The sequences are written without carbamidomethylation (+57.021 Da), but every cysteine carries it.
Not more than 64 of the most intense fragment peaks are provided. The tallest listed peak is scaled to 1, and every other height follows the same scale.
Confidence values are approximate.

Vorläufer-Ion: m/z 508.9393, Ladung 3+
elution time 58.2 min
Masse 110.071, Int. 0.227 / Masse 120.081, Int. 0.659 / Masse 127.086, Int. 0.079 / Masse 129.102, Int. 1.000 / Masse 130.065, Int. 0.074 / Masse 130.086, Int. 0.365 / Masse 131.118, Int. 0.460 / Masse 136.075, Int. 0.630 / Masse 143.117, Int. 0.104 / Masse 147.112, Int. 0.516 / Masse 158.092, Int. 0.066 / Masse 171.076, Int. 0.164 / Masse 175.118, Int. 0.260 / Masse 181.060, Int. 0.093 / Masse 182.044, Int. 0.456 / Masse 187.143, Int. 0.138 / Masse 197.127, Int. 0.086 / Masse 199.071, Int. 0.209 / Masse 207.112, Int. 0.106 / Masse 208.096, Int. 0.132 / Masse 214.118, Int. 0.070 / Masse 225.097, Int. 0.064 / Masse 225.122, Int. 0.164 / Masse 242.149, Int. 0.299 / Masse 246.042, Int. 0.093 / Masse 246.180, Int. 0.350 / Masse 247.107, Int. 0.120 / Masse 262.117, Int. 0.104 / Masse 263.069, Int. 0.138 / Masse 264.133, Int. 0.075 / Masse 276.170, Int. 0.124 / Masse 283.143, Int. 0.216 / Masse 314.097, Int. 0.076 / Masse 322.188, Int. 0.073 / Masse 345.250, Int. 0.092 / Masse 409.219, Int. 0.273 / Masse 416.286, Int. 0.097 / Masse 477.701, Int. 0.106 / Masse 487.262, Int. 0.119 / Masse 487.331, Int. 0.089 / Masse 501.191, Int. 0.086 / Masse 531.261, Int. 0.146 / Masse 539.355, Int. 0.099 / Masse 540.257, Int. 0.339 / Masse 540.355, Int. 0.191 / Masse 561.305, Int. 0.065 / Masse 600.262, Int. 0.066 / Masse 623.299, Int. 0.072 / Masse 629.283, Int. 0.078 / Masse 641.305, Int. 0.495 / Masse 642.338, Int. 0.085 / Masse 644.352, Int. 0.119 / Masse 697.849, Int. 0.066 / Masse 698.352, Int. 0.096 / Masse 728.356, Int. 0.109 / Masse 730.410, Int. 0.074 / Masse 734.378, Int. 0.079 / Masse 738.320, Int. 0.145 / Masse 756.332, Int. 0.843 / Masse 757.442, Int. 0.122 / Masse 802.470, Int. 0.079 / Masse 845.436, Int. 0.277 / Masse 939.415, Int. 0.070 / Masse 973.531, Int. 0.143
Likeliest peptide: LQYFKDNEAAVVK - near certain, 99%
PTMs: none
Elemental formula: C70H109N17O21
Calculated mass: 1523.7984 Da
Explained intensity: 41%
Bond coverage: 9 of 12
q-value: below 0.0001
Protein: Ras GTPase-activating-like protein IQGAP1,Ras GTPase-activating-like protein IQGAP3,Ras GTPase-activating-like protein IQGAP2 (MEDL_30399, A0A8S3S8P5)
Taxon: Mytilus edulis
Residues whose order the peaks leave open: L1-Q2, Y3-F4, N7-E8
Labelled peaks: 120.081 = immonium F, 129.102 = y1-H2O, 130.086 = y1-NH3, 136.075 = immonium Y, 147.112 = y1, 225.122 = b2-NH3, 242.149 = b2, 246.180 = y2, 345.250 = y3, 416.286 = y4, 487.262 = y9++, 487.331 = y5, 642.338 = y11++, 697.849 = y12-NH3++, 698.352 = y12-NH3++ 13C, 730.410 = y7, 845.436 = y8, 973.531 = y9
Probably co-isolated: DM[Oxidation]DTMSFR, 2+, precursor 509.70. Ions: 175.118 = y1, 263.069 = b2, 322.188 = y2, 409.219 = y3, 540.257 = y4, 641.305 = y5, 756.332 = y6

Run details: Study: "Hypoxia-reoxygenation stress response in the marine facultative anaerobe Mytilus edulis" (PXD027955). The specimen is from Mytilus edulis. Recorded for this sample: material: digestive gland mitochondria; extract: phosphoprotein enrichment; treatment: normoxic control. Proteins were digested with trypsin. Note that the instrument was Q Exactive.